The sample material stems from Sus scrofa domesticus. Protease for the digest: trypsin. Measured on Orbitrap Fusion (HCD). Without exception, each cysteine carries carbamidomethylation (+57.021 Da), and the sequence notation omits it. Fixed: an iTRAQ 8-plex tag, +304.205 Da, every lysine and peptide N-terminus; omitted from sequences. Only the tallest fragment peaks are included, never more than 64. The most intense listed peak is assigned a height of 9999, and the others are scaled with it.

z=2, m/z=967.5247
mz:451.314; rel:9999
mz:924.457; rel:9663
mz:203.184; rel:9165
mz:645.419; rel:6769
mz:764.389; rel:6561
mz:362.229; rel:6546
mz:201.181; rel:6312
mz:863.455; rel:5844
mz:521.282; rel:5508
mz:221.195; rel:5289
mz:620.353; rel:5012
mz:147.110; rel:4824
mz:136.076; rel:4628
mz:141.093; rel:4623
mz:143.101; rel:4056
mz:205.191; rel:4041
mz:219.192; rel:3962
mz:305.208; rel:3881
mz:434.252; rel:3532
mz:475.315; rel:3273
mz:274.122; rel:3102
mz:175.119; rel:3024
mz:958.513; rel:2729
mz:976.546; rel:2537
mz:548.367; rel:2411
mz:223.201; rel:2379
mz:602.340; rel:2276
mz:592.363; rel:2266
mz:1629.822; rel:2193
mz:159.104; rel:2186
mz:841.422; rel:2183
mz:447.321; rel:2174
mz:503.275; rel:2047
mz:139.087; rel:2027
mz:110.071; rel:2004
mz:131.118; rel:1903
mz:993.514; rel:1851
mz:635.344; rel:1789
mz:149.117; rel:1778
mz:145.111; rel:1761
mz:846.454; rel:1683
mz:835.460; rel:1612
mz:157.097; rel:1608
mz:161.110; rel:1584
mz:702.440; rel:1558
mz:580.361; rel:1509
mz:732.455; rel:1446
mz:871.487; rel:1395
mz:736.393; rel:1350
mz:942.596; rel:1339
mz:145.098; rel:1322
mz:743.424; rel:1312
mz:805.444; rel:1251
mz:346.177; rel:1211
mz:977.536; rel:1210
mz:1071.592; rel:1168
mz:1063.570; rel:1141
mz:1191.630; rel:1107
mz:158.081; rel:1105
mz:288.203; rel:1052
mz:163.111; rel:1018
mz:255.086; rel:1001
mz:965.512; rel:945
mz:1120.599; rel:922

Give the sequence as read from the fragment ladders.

The precursor ion at m/z 967.5247 carries charge 2+, so its neutral mass is 1933.035 Da.

The y series goes from the C-terminus, and its starting value is water plus a proton (19.018):
y1 451.314: +432.296 = K(+304.21)
y2 580.361: +129.047 = E
y3 743.424: +163.063 = Y
y 871.487: +128.063 = a gap, perhaps Q, or A + G
y 958.513: +87.026 = S
y 1071.592: +113.079 = L/I
Intact peptide (MH+) less the final y ion: 862.45 = a gap of unknown composition

The b series is read from the N-terminus and starts from a proton (1.007):
b1 362.229: +361.222 = G with the terminal +304.21
b2 475.315: +113.086 = L/I
b3 635.344: +160.029 = C(+57.02)
b4 764.389: +129.045 = E
b5 863.455: +99.066 = V
b6 976.546: +113.091 = L/I
b7 1063.570: +87.024 = S
b8 1120.599: +57.029 = G
b9 1191.630: +71.031 = A
Difference between MH+ less water and the last b ion: 724.40 = a gap of unknown composition

The match is the peptide GICEVISGAYEK. Its calculated mass is 1933.044 Da. These steps cannot tell L from I.

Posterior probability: 99%
Assigned peaks:
451.314	y1
764.389	b4
362.229	b1
863.455	b5
136.076	Y immonium
475.315	b2
958.513	y6
976.546	b6
447.321	a2
635.344	b3
835.460	a5
580.361	y2
871.487	y5
736.393	a4
743.424	y3
1071.592	y7
1063.570	b7
1191.630	b9
1120.599	b8